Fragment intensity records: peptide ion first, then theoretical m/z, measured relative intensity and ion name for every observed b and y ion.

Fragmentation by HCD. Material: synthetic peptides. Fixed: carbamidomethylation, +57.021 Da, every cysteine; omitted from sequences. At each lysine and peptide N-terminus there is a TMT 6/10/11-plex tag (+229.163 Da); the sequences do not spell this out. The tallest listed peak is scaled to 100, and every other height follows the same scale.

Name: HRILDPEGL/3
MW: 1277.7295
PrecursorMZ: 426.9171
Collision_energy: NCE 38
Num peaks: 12
132.102 20 y1
189.123 13 y2
262.169 9 b2^2
318.711 3 b3^2
367.229 1 b1
375.253 5 b4^2
432.766 100 b5^2
481.293 10 b6^2
523.330 1 b2
545.814 7 b7^2
574.325 3 b8^2
864.525 3 b5

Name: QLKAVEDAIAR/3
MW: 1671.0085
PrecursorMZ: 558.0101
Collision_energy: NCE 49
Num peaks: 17
175.119 100 y1
246.156 15 y2
358.229 58 b1
359.240 19 y3
414.789 23 b3^2
430.277 86 y4
450.308 23 b4^2
471.313 16 b2
499.842 8 b5^2
545.304 13 y5
564.363 8 b6^2
601.359 1 y9^2
621.877 45 b7^2
657.901 5 y10^2
674.347 4 y6
773.415 6 y7
844.452 6 y8

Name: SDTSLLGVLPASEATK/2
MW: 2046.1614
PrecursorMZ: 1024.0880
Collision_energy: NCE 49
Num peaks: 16
317.202 21 b1
376.276 33 y1
432.229 97 b2
477.323 19 y2
533.277 47 b3
548.361 16 y3
620.309 100 b4
677.403 4 y4
733.393 58 b5
764.435 9 y5
835.472 3 y6
846.477 27 b6
903.498 47 b7
932.525 11 y7
1002.567 7 b8
1045.609 3 y8

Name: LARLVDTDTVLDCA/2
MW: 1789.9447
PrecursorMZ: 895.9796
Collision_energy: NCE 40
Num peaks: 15
250.086 27 y2
343.254 18 b1
365.113 3 y3
414.291 7 b2
499.813 3 b7^2
557.327 100 b8^2
570.393 8 b3
607.851 34 b9^2
657.385 13 b10^2
713.927 3 b11^2
771.440 14 b12^2
782.545 3 b5
897.572 31 b6
1113.646 47 b8
1214.694 14 b9

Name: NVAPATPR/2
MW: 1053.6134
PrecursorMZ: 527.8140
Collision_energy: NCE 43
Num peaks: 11
175.119 30 y1
272.172 27 y2
344.213 63 b1
443.282 67 b2
514.319 100 b3
541.309 25 y5
611.371 6 b4
612.346 19 y6
682.409 39 b5
711.415 15 y7
783.456 12 b6

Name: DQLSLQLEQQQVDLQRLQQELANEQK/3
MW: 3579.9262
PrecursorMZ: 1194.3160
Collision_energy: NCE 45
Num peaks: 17
345.197 100 b1
376.276 30 y1
473.256 94 b2
504.334 17 y2
586.340 48 b3
633.377 7 y3
673.372 63 b4
747.420 12 y4
786.456 29 b5
818.457 12 y5
914.018 4 y13^2
914.514 49 b6
931.541 7 y6
1027.599 13 b7
1060.584 5 y7
1156.641 10 b8
1284.700 4 b9

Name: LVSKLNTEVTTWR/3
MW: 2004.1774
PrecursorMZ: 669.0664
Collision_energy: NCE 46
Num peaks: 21
175.119 78 y1
343.254 100 b1
361.198 21 y2
442.323 43 b2
443.810 32 b4^2
462.246 18 y3
500.352 21 b5^2
529.355 20 b3
557.373 49 b6^2
563.294 18 y4
607.897 26 b7^2
662.362 33 y5
672.419 89 b8^2
721.953 9 b9^2
772.477 6 b10^2
782.438 9 y11^2
791.405 12 y6
831.972 7 y12^2
892.452 16 y7
1006.495 21 y8
1119.579 16 y9

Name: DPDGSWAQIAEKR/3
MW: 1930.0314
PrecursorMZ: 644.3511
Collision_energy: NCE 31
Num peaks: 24
175.119 28 y1
266.692 32 y2^2
345.197 65 b1
366.732 3 y4^2
423.274 4 y5^2
487.303 4 y6^2
522.822 6 y7^2
532.377 4 y2
557.277 33 b3
614.298 4 b4
615.861 6 y8^2
659.377 3 y9^2
661.419 1 y3
687.888 67 y10^2
701.330 17 b5
732.457 7 y4
745.402 3 y11^2
793.928 100 y12^2
845.541 4 y5
878.967 13 b12^2
958.447 7 b7
973.599 4 y6
1086.505 7 b8
1199.589 1 b9

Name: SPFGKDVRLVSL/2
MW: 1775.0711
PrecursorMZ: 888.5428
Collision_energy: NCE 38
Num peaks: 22
219.134 1 y2
317.202 39 b1
318.202 4 y3
545.818 12 b6^2
561.323 4 b3
587.388 4 y5
595.353 3 b7^2
608.385 1 y9^2
618.345 2 b4
673.403 13 b8^2
686.456 100 y6
729.945 5 b9^2
730.445 23 y11^2
779.479 7 b10^2
801.483 5 y7
822.995 6 b11^2
975.603 3 b5
1090.630 37 b6
1189.698 2 b7
1215.762 4 y9
1362.831 2 y10
1459.883 16 y11

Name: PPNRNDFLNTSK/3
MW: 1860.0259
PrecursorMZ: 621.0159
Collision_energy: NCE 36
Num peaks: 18
347.714 9 b4^2
376.276 30 y1
462.248 100 b6^2
463.308 36 y2
535.783 13 b7^2
538.319 6 b3
564.355 30 y3
592.325 10 b8^2
649.346 19 b9^2
678.398 55 y4
699.870 7 b10^2
767.912 26 y11^2
791.482 25 y5
923.490 14 b6
938.551 55 y6
1070.558 10 b7
1167.621 9 y8
1183.642 6 b8

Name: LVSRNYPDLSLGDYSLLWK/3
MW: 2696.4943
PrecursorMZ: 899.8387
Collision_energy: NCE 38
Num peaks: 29
343.254 19 b1
376.276 72 y1
400.253 6 b5^2
442.323 12 b2
481.785 5 b6^2
529.355 4 b3
530.311 3 b7^2
562.355 87 y2
587.825 100 b8^2
644.367 9 b9^2
675.439 42 y3
685.456 3 b4
687.883 21 b10^2
744.425 7 b11^2
772.935 7 b12^2
788.523 15 y4
799.499 3 b5
830.449 68 b13^2
875.555 19 y5
911.980 11 b14^2
955.497 16 b15^2
962.562 4 b6
1012.039 6 b16^2
1038.619 14 y6
1068.581 5 b17^2
1153.646 3 y7
1174.642 11 b8
1210.667 10 y8
1659.890 3 b13

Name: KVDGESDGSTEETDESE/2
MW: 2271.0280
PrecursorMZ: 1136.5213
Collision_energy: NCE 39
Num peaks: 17
148.060 3 y1
587.428 70 b1
623.838 31 b8^2
667.354 31 b9^2
686.497 19 b2
717.877 16 b10^2
782.399 30 b11^2
801.523 100 b3
846.920 10 b12^2
858.545 4 b4
954.957 4 b14^2
987.588 24 b5
1074.620 7 b6
1189.646 31 b7
1246.668 10 b8
1333.700 6 b9
1563.790 4 b11